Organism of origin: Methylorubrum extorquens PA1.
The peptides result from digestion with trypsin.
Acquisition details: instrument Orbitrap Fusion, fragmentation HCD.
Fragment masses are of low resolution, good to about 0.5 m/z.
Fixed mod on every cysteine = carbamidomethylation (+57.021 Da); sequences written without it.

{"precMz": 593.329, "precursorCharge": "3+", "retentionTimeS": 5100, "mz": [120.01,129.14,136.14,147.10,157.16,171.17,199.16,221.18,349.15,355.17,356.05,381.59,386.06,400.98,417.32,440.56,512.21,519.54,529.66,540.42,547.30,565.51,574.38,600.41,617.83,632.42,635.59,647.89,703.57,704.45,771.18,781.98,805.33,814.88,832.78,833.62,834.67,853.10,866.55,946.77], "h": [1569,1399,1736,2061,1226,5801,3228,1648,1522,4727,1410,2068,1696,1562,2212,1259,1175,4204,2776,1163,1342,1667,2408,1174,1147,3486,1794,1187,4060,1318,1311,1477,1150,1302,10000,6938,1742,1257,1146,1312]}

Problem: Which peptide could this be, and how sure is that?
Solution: VVYGQTNAIEALTSAIK
Confidence: confident
Close rivals: -

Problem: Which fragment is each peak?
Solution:
129.14: y1-H2O
136.14: immonium Y
147.10: y1
171.17: a2
199.16: b2
519.54: y5
547.30: b5
632.42: y6
703.57: y7
704.45: y7 13C
832.78: y8
946.77: b9

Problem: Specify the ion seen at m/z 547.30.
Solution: Assignment for m/z 547.30: b5, i.e. the first 5 residues (VVYGQ), charge 1+.

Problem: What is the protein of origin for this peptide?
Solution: ATP-dependent Clp protease ATP-binding subunit ClpA (clpA, A0A1S1P5W2), residues 473 to 489.

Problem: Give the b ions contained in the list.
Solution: b2, b5 and b9.